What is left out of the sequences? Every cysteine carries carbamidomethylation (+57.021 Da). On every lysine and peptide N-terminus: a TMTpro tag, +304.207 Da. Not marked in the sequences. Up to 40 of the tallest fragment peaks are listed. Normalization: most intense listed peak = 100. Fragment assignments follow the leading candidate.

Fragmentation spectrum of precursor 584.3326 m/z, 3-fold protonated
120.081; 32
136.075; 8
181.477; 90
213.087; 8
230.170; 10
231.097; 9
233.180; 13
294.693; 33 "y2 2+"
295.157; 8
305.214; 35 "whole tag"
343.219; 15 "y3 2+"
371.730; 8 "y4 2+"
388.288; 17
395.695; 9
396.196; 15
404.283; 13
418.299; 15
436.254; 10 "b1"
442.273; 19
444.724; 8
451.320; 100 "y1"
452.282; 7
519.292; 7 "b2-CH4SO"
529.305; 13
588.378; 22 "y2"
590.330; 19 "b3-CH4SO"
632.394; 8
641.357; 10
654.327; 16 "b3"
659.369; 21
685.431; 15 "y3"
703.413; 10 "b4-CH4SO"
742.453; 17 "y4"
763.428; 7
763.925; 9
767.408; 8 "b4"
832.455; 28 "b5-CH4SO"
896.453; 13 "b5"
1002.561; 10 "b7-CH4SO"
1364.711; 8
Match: MM(+15.99)ALELGPHK (0.95)
Chemical formula: C65[13C]14H133N15[15N]4O20S2; Precursor mass error: -0.4 ppm; Matched intensity: 51%; Bonds covered: 8 of 9; Protein's organism: Mus musculus; Neutral mass: 1749.976 Da

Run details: The study's record names Homo sapiens and Mus musculus. Conditions of this sample: run type: fraction series; material: hippocampus; tmt channels: wild type and Crbn knockout mice (4 each); fraction: 4. Digestion enzyme: trypsin. Note that the data were acquired on Orbitrap Eclipse with HCD fragmentation.